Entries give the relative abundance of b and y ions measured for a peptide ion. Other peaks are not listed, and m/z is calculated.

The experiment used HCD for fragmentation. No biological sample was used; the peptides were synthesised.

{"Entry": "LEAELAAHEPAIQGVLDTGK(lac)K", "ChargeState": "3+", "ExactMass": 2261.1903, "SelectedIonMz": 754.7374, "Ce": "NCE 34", "ions": [[147.113, 226, "y1"], [243.134, 954, "b2"], [314.171, 334, "b3"], [347.229, 209, "y2"], [404.250, 276, "y3"], [443.214, 109, "b4"], [505.298, 788, "y4"], [556.298, 57, "b5"], [566.785, 62, "b11++"], [620.325, 615, "y5"], [733.409, 865, "y6"], [832.477, 162, "y7"], [835.431, 192, "b8"], [889.499, 999, "y8"], [964.473, 563, "b9"], [1010.539, 161, "y19++"], [1017.557, 242, "y9"], [1061.526, 75, "b10"], [1130.642, 109, "y10"], [1132.563, 866, "b11"], [1245.647, 311, "b12"], [1298.731, 625, "y12"], [1373.706, 56, "b13"], [1427.774, 118, "y13"], [1564.833, 49, "y14"]]}

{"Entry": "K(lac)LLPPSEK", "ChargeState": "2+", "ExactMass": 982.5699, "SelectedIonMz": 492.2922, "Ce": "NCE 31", "ions": [[147.113, 87, "y1"], [262.676, 6, "b4++"], [276.155, 15, "y2"], [279.150, 15, "y5++"], [314.207, 411, "b2"], [335.692, 7, "y6++"], [363.187, 42, "y3"], [427.292, 294, "b3"], [460.240, 200, "y4"], [524.344, 10, "b4"], [557.293, 999, "y5"], [621.397, 2, "b5"], [670.377, 495, "y6"], [708.429, 1, "b6"], [783.461, 73, "y7"], [837.472, 13, "b7"]]}

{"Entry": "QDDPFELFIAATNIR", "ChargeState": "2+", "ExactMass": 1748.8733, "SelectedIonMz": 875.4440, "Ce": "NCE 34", "ions": [[175.119, 648, "y1"], [244.093, 145, "b2"], [288.203, 171, "y2"], [574.327, 310, "y10++"], [574.331, 310, "y5"], [645.368, 650, "y6"], [758.452, 419, "y7"], [905.520, 999, "y8"], [1018.604, 630, "y9"], [1147.647, 345, "y10"], [1391.768, 535, "y12"]]}